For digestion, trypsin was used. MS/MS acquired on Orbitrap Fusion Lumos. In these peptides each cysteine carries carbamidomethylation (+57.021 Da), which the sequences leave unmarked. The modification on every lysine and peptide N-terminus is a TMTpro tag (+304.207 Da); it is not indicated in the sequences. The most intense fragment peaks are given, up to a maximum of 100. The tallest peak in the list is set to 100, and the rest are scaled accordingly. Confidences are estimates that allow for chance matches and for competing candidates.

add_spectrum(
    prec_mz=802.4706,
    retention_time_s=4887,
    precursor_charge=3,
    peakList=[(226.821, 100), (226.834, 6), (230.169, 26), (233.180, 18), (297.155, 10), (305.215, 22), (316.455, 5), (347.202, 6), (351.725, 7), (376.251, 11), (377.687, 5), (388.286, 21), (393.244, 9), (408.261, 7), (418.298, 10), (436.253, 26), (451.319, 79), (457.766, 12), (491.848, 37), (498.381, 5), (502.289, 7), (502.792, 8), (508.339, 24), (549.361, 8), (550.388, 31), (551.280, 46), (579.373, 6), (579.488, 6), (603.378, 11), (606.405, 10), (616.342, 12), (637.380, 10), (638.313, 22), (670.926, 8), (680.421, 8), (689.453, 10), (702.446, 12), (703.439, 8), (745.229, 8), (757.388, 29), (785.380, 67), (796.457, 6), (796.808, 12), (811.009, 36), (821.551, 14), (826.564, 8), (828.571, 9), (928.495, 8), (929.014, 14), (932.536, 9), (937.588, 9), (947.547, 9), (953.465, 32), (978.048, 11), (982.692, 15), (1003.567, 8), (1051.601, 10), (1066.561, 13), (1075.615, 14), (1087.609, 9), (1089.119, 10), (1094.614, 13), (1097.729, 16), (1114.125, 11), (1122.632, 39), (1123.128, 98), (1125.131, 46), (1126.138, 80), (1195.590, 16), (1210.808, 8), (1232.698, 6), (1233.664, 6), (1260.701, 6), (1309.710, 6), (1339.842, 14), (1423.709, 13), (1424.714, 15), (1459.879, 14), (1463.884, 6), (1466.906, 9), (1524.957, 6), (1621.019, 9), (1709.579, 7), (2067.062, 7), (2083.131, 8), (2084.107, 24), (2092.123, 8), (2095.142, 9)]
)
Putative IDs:
#1 MDSFPAIEIDKVK | very strong, 99%
Modifications: only the fixed ones
Chemical formula: C91[13C]21H184N18[15N]6O30S
Calculated mass: 2404.3858 Da
Precursor mass error: +1.8 ppm
Intensity explained: 38%
Ions assigned: whole tag = 305.215; a1 = 408.261; b1 = 436.253; y1 = 451.319; y3++ = 491.848; y4++ = 549.361; y2 = 550.388; b2 = 551.280; b3 = 638.313; a4 = 757.388; b4 = 785.380; p-H2O+++ = 796.457; y9++ = 811.009; b6 = 953.465; b12++ = 978.048; y3 = 982.692; b7 = 1066.561; y4 = 1097.729; b8 = 1195.590; y5 = 1210.808; y6 = 1339.842; b10 = 1423.709; b10 13C = 1424.714; y9 = 1621.019